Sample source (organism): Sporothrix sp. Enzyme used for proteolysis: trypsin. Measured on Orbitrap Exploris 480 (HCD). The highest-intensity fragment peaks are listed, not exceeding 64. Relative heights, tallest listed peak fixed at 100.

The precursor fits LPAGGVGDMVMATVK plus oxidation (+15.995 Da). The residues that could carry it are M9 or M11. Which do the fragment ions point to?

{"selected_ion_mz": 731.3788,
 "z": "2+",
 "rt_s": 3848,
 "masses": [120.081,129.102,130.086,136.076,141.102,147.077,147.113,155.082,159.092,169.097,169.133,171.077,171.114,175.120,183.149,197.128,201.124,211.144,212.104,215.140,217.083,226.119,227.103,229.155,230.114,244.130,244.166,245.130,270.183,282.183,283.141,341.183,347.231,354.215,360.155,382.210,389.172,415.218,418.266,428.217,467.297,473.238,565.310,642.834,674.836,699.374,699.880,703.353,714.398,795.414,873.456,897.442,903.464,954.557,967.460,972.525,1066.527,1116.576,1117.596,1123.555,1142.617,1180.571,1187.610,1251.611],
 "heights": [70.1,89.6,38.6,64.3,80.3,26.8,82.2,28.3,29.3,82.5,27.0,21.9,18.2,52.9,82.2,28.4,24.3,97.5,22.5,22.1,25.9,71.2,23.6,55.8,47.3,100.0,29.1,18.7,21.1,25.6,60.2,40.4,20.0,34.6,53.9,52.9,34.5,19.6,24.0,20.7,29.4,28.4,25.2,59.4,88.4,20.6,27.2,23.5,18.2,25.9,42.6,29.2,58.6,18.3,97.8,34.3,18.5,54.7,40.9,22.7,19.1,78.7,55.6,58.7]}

When tested against y5 at 565.310 and b10 at 897.442, the placement at M11 holds and the placement at M9 does not. It is on M11, making the peptide LPAGGVGDMVM[+15.9949]ATVK.

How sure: 90%
Other candidates: LPAGGVGDM[+15.9949]VMATVK (10%)
Interpreted peaks (top candidate): 129.10 (y1-18), 130.09 (y1-17), 147.11 (y1), 183.15 (a2), 211.14 (b2), 226.12 (int PAG), 229.16 (y2-17), 282.18 (b3), 283.14 (int PAGG), 347.23 (y3), 382.21 (int PAGGV), 418.27 (y4), 565.31 (y5), 642.83 (y14-64^2+), 674.84 (y14^2+), 699.37 (parent-64^2+), 699.88 (parent-64^2+ isotope), 795.41 (y7), 897.44 (b10), 903.46 (y9-64), 967.46 (y9), 1066.53 (y10), 1116.58 (y12-64), 1123.56 (y11), 1180.57 (y12), 1187.61 (y13-64), 1251.61 (y13)